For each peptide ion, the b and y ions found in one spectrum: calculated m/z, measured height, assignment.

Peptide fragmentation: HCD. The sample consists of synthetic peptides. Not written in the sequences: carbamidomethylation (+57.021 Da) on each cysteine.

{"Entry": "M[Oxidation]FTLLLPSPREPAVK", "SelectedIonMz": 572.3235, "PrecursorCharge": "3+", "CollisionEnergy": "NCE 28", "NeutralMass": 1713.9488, "peaks": [[147.113, 167, "y1"], [246.181, 42, "y2"], [295.111, 500, "b2"], [396.159, 167, "b3"], [414.271, 111, "y4"], [442.253, 14, "y8²⁺"], [490.780, 778, "y9²⁺"], [509.243, 28, "b4"], [547.322, 611, "y10²⁺"], [603.864, 597, "y11²⁺"], [622.327, 42, "b5"], [660.406, 611, "y12²⁺"], [710.930, 1000, "y13²⁺"], [735.395, 69, "b13²⁺"], [784.464, 167, "y14²⁺"], [796.468, 42, "y7"], [883.500, 28, "y8"], [980.552, 458, "y9"], [1093.636, 42, "y10"], [1206.720, 28, "y11"]]}

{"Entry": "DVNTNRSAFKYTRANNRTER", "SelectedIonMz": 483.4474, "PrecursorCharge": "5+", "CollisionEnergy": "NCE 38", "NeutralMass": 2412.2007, "peaks": [[175.119, 1000, "y1"], [215.103, 241, "b2"], [304.162, 69, "y2"], [338.180, 69, "y5²⁺"], [373.199, 34, "y9³⁺"], [405.209, 172, "y3"], [427.553, 172, "y10³⁺"], [430.720, 103, "y7²⁺"], [470.252, 207, "y11³⁺"], [519.274, 310, "y12³⁺"], [542.278, 586, "b14³⁺"], [542.953, 207, "y13³⁺"], [559.295, 103, "y9²⁺"], [567.289, 34, "b10²⁺"], [571.964, 276, "y14³⁺"], [618.306, 172, "b16³⁺"], [640.826, 103, "y10²⁺"], [670.340, 69, "b17³⁺"], [675.353, 69, "y5"], [704.874, 69, "y11²⁺"]]}

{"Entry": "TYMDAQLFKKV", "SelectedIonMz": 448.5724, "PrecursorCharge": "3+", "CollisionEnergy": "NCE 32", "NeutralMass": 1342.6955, "peaks": [[118.086, 325, "y1"], [246.181, 1000, "y2"], [265.118, 525, "b2"], [374.276, 700, "y3"], [417.266, 400, "y7²⁺"], [474.779, 425, "y8²⁺"], [521.345, 500, "y4"], [540.299, 750, "y9²⁺"], [621.831, 150, "y10²⁺"], [634.429, 600, "y5"], [762.487, 225, "y6"], [833.524, 500, "y7"], [948.551, 875, "y8"]]}

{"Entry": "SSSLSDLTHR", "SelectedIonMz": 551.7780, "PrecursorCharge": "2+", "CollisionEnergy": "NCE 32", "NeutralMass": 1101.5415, "peaks": [[175.071, 150, "b2"], [175.119, 130, "y1"], [262.103, 130, "b3"], [312.178, 80, "y2"], [364.688, 80, "y6²⁺"], [375.187, 20, "b4"], [413.226, 170, "y3"], [421.230, 100, "y7²⁺"], [462.219, 10, "b5"], [464.746, 190, "y8²⁺"], [508.262, 100, "y9²⁺"], [526.310, 250, "y4"], [577.246, 10, "b6"], [641.337, 280, "y5"], [728.369, 1000, "y6"], [841.453, 220, "y7"], [928.485, 280, "y8"], [1015.517, 20, "y9"]]}

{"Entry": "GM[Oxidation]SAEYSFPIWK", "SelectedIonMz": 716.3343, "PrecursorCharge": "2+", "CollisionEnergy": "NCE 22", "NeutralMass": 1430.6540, "peaks": [[147.113, 190, "y1"], [205.064, 570, "b2"], [292.096, 280, "b3"], [333.192, 280, "y2"], [363.133, 160, "b4"], [446.276, 50, "y3"], [492.176, 250, "b5"], [535.271, 20, "y8²⁺"], [543.329, 780, "y4"], [614.306, 60, "y10²⁺"], [655.239, 170, "b6"], [687.824, 70, "y11²⁺"], [690.397, 300, "y5"], [742.271, 80, "b7"], [777.429, 630, "y6"], [889.340, 160, "b8"], [940.493, 880, "y7"], [1069.535, 820, "y8"], [1099.476, 60, "b10"], [1140.572, 320, "y9"], [1227.604, 1000, "y10"], [1285.556, 100, "b11"]]}

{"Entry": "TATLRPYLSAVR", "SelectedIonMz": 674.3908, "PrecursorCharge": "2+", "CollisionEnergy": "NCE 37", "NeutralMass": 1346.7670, "peaks": [[173.092, 230, "b2"], [175.119, 550, "y1"], [274.140, 170, "b3"], [274.187, 40, "y2"], [345.224, 10, "y3"], [403.232, 40, "y7²⁺"], [432.257, 60, "y4"], [458.766, 40, "b8²⁺"], [481.283, 20, "y8²⁺"], [502.282, 40, "b9²⁺"], [537.825, 40, "y9²⁺"], [543.325, 150, "b5"], [545.341, 60, "y5"], [588.348, 20, "y10²⁺"], [623.867, 40, "y11²⁺"], [708.404, 60, "y6"], [803.441, 50, "b7"], [805.457, 1000, "y7"], [916.525, 60, "b8"], [1003.557, 90, "b9"], [1074.594, 200, "b10"], [1173.663, 80, "b11"]]}

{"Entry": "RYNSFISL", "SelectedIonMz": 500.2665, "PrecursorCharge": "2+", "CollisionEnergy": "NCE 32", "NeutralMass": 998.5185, "peaks": [[132.102, 490, "y1"], [219.134, 800, "y2"], [261.127, 20, "b4²⁺"], [332.218, 20, "y3"], [434.215, 40, "b3"], [434.719, 30, "b7²⁺"], [521.247, 400, "b4"], [668.315, 1000, "b5"], [781.399, 640, "b6"], [868.431, 200, "b7"]]}

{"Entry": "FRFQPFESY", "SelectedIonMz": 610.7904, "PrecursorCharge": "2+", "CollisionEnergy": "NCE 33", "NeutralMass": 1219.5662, "peaks": [[182.081, 770, "y1"], [269.113, 580, "y2"], [290.156, 70, "b4²⁺"], [304.177, 90, "b2"], [338.682, 110, "b5²⁺"], [398.156, 20, "y3"], [412.216, 40, "b6²⁺"], [451.245, 80, "b3"], [476.737, 30, "b7²⁺"], [520.253, 20, "b8²⁺"], [545.224, 10, "y4"], [579.304, 1000, "b4"], [642.277, 120, "y5"], [676.357, 40, "b5"], [823.425, 320, "b6"], [952.468, 800, "b7"], [1039.500, 170, "b8"]]}

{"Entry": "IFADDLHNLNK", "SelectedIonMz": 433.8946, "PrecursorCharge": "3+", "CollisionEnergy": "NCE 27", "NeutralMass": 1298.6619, "peaks": [[147.113, 120, "y1"], [261.156, 260, "y2"], [313.174, 60, "y5²⁺"], [369.716, 130, "y6²⁺"], [374.240, 50, "y3"], [427.230, 150, "y7²⁺"], [484.743, 250, "y8²⁺"], [488.283, 180, "y4"], [520.262, 1000, "y9²⁺"], [562.251, 20, "b5"], [593.796, 700, "y10²⁺"], [625.342, 230, "y5"], [738.426, 70, "y6"], [853.453, 70, "y7"], [926.437, 30, "b8"], [968.480, 140, "y8"], [1039.521, 50, "b9"]]}